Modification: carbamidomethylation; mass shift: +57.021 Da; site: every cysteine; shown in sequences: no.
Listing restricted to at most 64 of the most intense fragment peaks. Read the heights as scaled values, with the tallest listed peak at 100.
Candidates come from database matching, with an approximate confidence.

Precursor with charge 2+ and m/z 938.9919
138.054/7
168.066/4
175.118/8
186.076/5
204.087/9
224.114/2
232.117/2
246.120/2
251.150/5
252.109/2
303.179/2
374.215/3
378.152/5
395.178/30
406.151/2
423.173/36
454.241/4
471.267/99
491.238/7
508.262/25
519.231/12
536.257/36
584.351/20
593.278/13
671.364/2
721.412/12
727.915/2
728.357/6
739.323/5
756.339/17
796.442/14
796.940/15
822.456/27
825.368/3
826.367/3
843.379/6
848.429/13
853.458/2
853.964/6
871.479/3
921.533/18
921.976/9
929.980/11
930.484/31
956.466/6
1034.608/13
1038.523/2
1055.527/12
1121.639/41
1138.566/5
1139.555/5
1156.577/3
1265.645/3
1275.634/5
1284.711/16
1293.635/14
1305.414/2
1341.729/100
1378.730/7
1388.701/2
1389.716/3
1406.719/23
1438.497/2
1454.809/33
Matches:
1. GNNHLGYSLVTHIPAGAR, probability 0.99
Modified residues: none | Matched intensity: 90% | Order not fixed by the main ion series: G1-N2, G16-A17
Ion assignments: 175.118 y1 +R; 303.179 y3 +GA; 374.215 y4 +A; 471.267 y5 +P; 584.351 y6 +I; 721.412 y7 +H; 822.456 y8 +T; 921.533 y9 +V; 1034.608 y10 +L; 1121.639 y11 +S; 1284.711 y12 +Y; 1341.729 y13 +G; 671.364 y13 2+; 1454.809 y14 +L; 727.915 y14 2+; 796.442 y15 2+ +H; 853.458 y16 2+ +N; 423.173 b4; 536.257 b5 +L; 593.278 b6 +G; 756.339 b7 +Y; 843.379 b8 +S; 956.466 b9 +L; 1055.527 b10 +V; 1156.577 b11 +T; 1293.635 b12 +H; 1406.719 b13 +I; 454.241 y5-NH3; 406.151 b4-NH3; 519.231 b5-NH3; 739.323 b7-NH3; 825.368 b8-H2O; 1138.566 b11-H2O; 1139.555 b11-NH3; 1275.634 b12-H2O; 1388.701 b13-H2O; 1389.716 b13-NH3; 395.178 a4; 508.262 a5; 1265.645 a12; 1378.730 a13; 929.980 precursor-H2O 2+; 930.484 precursor-NH3 2+; 224.114 int NH-CO; 251.150 int HL; 252.109 int NH; 796.940 y15 2+ iso1; 826.367 b8-H2O iso1

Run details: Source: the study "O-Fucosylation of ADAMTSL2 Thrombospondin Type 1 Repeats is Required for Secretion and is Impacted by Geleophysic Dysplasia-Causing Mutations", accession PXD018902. The sample comes from Mus musculus. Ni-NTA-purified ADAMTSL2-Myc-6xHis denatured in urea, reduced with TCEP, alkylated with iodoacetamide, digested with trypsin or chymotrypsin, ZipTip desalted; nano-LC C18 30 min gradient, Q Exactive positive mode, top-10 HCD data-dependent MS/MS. Conditions of this sample: strain: HEK293T (expression host); material: purified recombinant ADAMTSL2-Myc-6xHis protein. The sample was digested using trypsin. The fragmentation method was HCD, and the measurements were made on Q Exactive.